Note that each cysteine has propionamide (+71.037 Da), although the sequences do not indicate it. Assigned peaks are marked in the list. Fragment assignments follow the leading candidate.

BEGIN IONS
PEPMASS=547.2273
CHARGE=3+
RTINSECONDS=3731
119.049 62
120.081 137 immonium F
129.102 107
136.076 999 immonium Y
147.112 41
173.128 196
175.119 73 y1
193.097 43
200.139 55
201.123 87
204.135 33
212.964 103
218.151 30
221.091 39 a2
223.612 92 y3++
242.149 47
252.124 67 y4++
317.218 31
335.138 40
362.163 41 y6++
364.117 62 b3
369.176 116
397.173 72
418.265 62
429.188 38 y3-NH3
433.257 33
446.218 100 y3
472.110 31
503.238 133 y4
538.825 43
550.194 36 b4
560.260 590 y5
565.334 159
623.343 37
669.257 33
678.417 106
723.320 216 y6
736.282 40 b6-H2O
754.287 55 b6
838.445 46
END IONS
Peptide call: TM[+15.9949]DWFGYYGGPCR
Match probability: 99%
Modified residues: oxidation on M2
Bonds covered: 8 of 12
Source protein: 4-hydroxy-2-oxoglutarate aldolase, mitochondrial (HOGA1, Q0P5I5)
Protein's organism: Bos taurus
Neutral mass: 1638.660 Da
Order taken from the database: T1-D3, F5-G6, P11-C12

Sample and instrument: Species of origin: Bos taurus. Proteolytic enzyme: trypsin. The instrument in this experiment was Q Exactive HF.